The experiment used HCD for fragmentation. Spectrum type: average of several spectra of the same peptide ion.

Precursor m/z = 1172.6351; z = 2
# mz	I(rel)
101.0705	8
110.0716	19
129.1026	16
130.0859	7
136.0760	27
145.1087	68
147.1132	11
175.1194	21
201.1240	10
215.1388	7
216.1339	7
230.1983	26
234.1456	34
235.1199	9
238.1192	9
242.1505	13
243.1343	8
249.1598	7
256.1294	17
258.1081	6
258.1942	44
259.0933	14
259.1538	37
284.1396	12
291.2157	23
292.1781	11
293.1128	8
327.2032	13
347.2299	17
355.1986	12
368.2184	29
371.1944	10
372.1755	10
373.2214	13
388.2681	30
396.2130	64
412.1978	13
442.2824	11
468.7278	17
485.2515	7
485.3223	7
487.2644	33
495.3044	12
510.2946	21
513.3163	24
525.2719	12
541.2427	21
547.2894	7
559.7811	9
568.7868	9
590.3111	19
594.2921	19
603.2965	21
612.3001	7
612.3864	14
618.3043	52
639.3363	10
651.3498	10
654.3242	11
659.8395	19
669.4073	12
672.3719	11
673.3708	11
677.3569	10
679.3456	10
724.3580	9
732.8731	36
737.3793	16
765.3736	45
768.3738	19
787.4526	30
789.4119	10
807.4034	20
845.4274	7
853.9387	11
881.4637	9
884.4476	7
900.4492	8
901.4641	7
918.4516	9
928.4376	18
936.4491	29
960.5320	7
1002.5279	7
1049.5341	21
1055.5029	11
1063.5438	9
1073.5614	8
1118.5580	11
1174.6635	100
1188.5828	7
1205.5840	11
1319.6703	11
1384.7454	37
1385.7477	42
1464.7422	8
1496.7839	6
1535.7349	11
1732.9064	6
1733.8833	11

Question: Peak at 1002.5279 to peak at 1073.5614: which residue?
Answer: Peak-to-peak difference 71.0335; matches alanine (A), residue mass 71.0371.

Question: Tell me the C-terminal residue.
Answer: That is arginine (R).

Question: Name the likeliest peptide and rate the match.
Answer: [iTRAQ4plex]-IPSAVGYQPTLATDLGALQER (high)

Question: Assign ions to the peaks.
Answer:
mz,ion
175.12,y1
673.37,y6
1002.53,y9
1073.56,y10
1384.75,y13
1732.91,y16
258.19,b1
442.28,b3
513.32,b4
612.39,b5
669.41,b6
960.53,b8
884.45,y8-NH3
495.30,b4-H2O
230.20,a1
485.32,a4
101.07,imm. Q
136.08,imm. Y
145.11,whole tag
1385.75,y13 iso1
1733.88,y16 iso1

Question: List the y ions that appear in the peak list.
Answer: y1, y6, y9, y10, y13 and y16.

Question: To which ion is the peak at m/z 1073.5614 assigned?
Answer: m/z 1073.5614 is labelled y10, which refers to the last 10 residues (ATDLGALQER), charge 1+.

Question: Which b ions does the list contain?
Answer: b1, b3, b4, b5, b6 and b8.